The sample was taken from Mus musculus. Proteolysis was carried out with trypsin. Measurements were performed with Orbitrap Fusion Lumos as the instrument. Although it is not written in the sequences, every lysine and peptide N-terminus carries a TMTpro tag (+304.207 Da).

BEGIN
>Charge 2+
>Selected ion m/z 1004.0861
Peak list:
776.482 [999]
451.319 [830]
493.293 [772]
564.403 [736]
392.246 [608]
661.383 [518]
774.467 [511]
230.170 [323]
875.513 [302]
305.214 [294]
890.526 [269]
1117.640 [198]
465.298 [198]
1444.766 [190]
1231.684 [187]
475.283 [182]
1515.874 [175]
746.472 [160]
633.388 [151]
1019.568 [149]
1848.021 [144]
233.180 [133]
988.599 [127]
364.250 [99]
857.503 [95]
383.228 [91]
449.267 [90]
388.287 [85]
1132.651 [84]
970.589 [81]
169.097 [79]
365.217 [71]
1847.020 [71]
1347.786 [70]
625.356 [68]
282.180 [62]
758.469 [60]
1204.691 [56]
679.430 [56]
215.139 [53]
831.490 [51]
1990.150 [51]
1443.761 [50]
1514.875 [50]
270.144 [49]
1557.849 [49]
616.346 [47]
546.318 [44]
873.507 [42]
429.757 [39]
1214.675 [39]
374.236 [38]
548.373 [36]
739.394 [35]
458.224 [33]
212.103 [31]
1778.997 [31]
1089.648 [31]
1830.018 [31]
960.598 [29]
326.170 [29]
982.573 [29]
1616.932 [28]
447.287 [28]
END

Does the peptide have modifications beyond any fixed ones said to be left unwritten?
Nope.

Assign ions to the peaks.
451.319: y1 +K | 564.403: y2 +I | 679.430: y3 +D | 776.482: y4 +P | 890.526: y5 +N | 1019.568: y6 +E | 1132.651: y7 +L | 1514.875: y11 | 392.246: b1 +S | 493.293: b2 +T | 661.383: b4 +PA | 774.467: b5 +I | 875.513: b6 +T | 988.599: b7 +L | 1117.640: b8 +E | 1231.684: b9 +N | 1443.761: b11 +PD | 758.469: y4-H2O | 873.507: y5-NH3 | 475.283: b2-H2O | 857.503: b6-H2O | 970.589: b7-H2O | 364.250: a1 | 465.298: a2 | 633.388: a4 | 746.472: a5 | 960.598: a7 | 1089.648: a8 | 169.097: int(PA) | 212.103: int(NP) | 215.139: int(IT) | 270.144: int(TPA) | 282.180: int(PAI) | 326.170: int(PDI) | 383.228: int(TPAI) | 458.224: int(TLEN) | 625.356: int(PAITLE) | 305.214: intact tag

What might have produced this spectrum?
STPAITLENPDIK (firm, 99%)

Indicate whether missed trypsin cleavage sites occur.
Count: 0.

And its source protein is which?
NADH-cytochrome b5 reductase 3 (Cyb5r3, Q9DCN2), residues 30 to 42.

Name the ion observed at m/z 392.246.
It is b1 at m/z 392.246: the first residue (S), charge 1+.